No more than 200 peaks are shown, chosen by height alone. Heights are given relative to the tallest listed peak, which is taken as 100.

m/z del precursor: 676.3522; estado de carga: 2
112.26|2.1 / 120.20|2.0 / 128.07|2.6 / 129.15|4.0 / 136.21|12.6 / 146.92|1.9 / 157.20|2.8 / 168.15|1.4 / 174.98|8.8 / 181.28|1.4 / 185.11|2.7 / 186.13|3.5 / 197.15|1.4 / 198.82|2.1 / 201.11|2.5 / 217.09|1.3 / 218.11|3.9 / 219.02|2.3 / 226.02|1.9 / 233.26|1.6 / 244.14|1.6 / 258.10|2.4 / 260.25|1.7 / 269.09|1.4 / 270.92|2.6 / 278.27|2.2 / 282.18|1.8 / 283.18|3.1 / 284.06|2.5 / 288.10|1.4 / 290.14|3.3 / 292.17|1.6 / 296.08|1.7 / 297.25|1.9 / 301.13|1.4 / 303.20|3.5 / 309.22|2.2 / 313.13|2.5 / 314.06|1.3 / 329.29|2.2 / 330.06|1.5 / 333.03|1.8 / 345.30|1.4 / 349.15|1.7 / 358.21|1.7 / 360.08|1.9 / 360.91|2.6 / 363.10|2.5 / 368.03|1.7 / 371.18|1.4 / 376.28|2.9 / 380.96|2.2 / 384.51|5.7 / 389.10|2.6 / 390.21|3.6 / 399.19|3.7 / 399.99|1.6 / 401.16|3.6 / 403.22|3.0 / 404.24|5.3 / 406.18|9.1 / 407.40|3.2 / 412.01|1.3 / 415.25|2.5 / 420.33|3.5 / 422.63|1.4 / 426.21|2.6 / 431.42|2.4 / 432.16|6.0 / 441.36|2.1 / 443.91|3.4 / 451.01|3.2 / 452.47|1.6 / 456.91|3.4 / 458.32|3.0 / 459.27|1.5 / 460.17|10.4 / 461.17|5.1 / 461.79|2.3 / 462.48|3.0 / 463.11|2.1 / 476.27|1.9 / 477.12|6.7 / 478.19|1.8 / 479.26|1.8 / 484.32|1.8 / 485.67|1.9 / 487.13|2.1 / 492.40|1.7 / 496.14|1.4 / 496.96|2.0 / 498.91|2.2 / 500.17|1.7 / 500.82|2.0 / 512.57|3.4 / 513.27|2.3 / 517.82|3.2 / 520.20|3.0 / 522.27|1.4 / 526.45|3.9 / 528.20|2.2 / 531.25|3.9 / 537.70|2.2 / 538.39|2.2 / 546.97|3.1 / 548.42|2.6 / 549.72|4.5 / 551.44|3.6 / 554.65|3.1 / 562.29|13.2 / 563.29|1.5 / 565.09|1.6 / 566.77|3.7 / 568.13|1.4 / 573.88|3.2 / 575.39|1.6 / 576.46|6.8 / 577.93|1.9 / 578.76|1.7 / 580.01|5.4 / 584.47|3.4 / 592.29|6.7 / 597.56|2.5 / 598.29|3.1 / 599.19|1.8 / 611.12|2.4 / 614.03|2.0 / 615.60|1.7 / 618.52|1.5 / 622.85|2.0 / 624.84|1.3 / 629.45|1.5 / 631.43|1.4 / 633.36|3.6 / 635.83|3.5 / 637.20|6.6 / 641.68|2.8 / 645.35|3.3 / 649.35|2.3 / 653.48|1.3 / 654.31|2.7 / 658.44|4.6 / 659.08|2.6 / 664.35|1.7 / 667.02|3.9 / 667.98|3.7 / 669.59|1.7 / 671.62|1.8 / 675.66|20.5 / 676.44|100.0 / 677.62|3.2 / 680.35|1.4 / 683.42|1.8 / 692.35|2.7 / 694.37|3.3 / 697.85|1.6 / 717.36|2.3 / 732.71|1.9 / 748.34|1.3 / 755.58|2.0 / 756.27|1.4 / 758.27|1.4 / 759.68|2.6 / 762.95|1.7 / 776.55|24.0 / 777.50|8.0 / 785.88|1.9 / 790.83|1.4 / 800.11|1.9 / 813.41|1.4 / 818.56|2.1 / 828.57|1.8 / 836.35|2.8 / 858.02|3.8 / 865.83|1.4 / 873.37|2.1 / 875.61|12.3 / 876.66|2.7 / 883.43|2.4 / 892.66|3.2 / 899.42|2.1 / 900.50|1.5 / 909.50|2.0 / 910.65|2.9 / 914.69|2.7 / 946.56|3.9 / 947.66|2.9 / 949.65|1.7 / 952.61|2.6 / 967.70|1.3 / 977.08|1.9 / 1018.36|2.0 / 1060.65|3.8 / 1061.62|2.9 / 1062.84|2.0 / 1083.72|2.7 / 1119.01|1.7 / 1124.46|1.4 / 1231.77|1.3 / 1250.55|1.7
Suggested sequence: AGYNAVTLTASQR
How sure: 0.99
Runners-up: none close
Modifications: none
Molecular formula: C57H94N18O20
Precursor mass error: +0.5 ppm
Share of listed intensity explained: 20%
Bond coverage: 9 of 12
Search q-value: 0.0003
Observed mass: 1350.690 Da
Order not fixed by the main ion series: A1-G2, T7-L8, T9-A10
Interpreted peaks: 174.98 y1 | 303.20 y2 | 390.21 y3 | 562.29 y5 | 776.55 y7 | 875.61 y8 | 946.56 y9 | 1060.65 y10 | 129.15 b2 | 292.17 b3 | 406.18 b4 | 477.12 b5 | 460.17 b5-NH3 | 136.21 Imm-Y | 478.19 b5 isotope | 563.29 y5 isotope | 777.50 y7 isotope | 876.66 y8 isotope | 947.66 y9 isotope | 1061.62 y10 isotope

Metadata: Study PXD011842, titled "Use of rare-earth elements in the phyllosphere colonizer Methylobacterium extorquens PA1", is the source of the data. Derived from Methylorubrum extorquens PA1. The protein sample was treated with trypsin for digestion. The spectra come from Orbitrap Fusion, and fragmentation was by HCD. Expect fragment mass errors of up to 0.5 m/z.